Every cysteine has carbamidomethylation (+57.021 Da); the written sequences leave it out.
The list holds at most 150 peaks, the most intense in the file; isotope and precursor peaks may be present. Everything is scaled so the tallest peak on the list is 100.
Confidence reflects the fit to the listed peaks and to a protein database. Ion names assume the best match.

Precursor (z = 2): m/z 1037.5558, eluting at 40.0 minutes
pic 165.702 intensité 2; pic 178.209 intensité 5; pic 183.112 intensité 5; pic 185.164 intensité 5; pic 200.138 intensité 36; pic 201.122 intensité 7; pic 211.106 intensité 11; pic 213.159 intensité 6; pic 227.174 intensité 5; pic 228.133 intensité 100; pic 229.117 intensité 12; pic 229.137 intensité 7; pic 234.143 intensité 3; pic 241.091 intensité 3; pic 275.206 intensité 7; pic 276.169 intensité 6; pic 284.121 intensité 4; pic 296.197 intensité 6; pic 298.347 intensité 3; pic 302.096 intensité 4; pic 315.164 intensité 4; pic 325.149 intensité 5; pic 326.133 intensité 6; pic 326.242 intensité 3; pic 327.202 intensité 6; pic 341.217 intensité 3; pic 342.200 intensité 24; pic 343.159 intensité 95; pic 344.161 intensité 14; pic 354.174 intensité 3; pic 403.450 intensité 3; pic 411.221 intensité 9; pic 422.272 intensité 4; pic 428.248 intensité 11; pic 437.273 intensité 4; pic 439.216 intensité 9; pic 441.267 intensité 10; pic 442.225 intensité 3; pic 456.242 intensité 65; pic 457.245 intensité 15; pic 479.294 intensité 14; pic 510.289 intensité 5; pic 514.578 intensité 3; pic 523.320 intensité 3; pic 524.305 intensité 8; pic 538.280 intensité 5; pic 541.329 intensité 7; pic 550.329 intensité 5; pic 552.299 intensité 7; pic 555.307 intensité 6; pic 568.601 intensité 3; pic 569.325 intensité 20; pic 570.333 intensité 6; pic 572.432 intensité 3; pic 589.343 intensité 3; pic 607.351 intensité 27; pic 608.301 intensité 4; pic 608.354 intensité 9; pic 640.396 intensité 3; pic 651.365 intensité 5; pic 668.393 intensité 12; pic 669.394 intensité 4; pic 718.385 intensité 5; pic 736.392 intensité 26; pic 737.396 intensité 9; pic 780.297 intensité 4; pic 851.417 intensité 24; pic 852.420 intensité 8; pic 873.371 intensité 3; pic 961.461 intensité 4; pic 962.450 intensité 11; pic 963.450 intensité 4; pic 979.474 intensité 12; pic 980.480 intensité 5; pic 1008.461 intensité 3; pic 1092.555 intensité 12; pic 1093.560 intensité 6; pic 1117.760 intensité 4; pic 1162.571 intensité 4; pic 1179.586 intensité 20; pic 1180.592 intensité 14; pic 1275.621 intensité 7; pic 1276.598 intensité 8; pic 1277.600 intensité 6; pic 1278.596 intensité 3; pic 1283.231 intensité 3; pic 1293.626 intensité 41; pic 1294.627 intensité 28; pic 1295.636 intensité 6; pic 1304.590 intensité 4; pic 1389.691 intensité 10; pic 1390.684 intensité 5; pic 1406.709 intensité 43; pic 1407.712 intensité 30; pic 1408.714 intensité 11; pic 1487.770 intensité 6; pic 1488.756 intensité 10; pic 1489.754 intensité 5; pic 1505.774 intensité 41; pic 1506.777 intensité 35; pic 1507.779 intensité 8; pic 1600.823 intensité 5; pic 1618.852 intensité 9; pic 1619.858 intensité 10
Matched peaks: y2 +KK at 275.206; y3 +F at 422.272; y4 +G at 479.294; y5 +A at 550.329; y6 +G at 607.351; y7 +E at 736.392; y8 +D at 851.417; y9 +Q at 979.474; y10 +L at 1092.555; y11 +S at 1179.586; y12 +N at 1293.626; y13 +L at 1406.709; y14 +V at 1505.774; y15 +I at 1618.852; b2 +NL at 228.133; b3 +D at 343.159; b4 +L at 456.242; b5 +I at 569.325; b6 +V at 668.393; y7-H2O at 718.385; y9-H2O at 961.461; y9-NH3 at 962.450; y11-NH3 at 1162.571; y12-H2O at 1275.621; y12-NH3 at 1276.598; y13-NH3 at 1389.691; y14-H2O at 1487.770; y14-NH3 at 1488.756; b2-NH3 at 211.106; b3-H2O at 325.149; b3-NH3 at 326.133; b4-NH3 at 439.216; b5-NH3 at 552.299; b6-NH3 at 651.365; a2 at 200.138; a3 at 315.164; a4 at 428.248; a5 at 541.329; a6 at 640.396; int. SL-H2O at 183.112; int. IV-CO at 185.164; int. SL at 201.122; int. IV at 213.159; int. LI at 227.174; int. LD at 229.117; int. FK at 276.169; int. DEG at 302.096; int. LIV at 326.242; int. VLN at 327.202; int. LDL at 342.200; int. DLIV at 441.267; b2 isotope at 229.137; b3 isotope at 344.161; b4 isotope at 457.245; b5 isotope at 570.333; y6 isotope at 608.354; b6 isotope at 669.394; y7 isotope at 737.396; y8 isotope at 852.420; y9-NH3 isotope at 963.450; y9 isotope at 980.480; y10 isotope at 1093.560; y11 isotope at 1180.592; y12-NH3 isotope at 1277.600; y12-NH3 2nd isotope at 1278.596; y12 isotope at 1294.627; y12 2nd isotope at 1295.636; y13-NH3 isotope at 1390.684; y13 isotope at 1407.712; y13 2nd isotope at 1408.714; y14-NH3 isotope at 1489.754; y14 isotope at 1506.777; y14 2nd isotope at 1507.779; y15 isotope at 1619.858
Likeliest peptide: NLDLIVLNSLQDEGAGFKK (confidence 99%)
Mods: none
Backbone bonds with an ion: 16 of 18
Taxon: Flavobacterium johnsoniae

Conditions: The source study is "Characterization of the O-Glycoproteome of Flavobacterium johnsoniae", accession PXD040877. Species of origin: Flavobacterium johnsoniae UW101. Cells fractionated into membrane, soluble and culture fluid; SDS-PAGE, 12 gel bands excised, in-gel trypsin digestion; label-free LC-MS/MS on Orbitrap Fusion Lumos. Recorded for this sample: strain: UW101; material: soluble fraction; extract: SDS-PAGE gel bands, trypsin digest. Protein cleavage by trypsin. The peptides were measured on Orbitrap Fusion Lumos.